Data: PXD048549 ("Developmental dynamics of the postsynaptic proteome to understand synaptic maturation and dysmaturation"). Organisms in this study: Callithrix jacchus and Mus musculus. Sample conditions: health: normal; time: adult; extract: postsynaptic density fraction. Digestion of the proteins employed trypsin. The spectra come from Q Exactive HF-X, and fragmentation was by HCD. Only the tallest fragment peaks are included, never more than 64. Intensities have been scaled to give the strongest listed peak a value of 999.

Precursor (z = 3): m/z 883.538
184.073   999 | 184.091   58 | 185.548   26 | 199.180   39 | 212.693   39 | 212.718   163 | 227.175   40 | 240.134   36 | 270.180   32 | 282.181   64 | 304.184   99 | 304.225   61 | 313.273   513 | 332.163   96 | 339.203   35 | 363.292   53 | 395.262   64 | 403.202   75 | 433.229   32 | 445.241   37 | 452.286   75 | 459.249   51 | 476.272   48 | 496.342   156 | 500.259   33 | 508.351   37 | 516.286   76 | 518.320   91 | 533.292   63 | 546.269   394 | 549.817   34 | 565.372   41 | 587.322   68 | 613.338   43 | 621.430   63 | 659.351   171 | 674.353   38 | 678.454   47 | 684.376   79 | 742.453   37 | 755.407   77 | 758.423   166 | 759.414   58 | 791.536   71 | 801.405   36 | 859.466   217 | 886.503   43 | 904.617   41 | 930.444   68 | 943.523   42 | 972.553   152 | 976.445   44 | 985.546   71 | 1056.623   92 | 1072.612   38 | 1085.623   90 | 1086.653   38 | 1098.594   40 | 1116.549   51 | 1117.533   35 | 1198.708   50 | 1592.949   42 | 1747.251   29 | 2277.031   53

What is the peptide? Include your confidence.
{"ALM[Oxidation]IAASVLGLPAILLLLTVLPC[Carboxymethyl]IR": "high, 99%"}

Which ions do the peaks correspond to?
m/z 270.180: int(VLG)
m/z 282.181: int(LPA)
m/z 332.163: b_3
m/z 339.203: int(GLPA)
m/z 395.262: int(LPAI)
m/z 403.202: int(M[Oxidation]IAA)
m/z 445.241: b_4
m/z 452.286: b_5-CH4SO
m/z 508.351: int(PAILL)
m/z 516.286: b_5
m/z 546.269: y_4
m/z 587.322: b_6
m/z 621.430: int(PAILLL)
m/z 659.351: y_5
m/z 674.353: b_7
m/z 755.407: b_8-H2O
m/z 758.423: y_6
m/z 859.466: y_7
m/z 886.503: b_9
m/z 943.523: b_10
m/z 972.553: y_8
m/z 1056.623: b_11
m/z 1085.623: y_9
m/z 1198.708: y_10
m/z 1592.949: y_14

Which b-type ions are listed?
b3, b4, b5, b6, b7, b9, b10 and b11.

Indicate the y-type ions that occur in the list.
y4, y5, y6, y7, y8, y9, y10 and y14.

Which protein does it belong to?
Claudin-11 (Cldn11, Q60771, Mus musculus), residues 83 to 107 (shared; other genes: 1).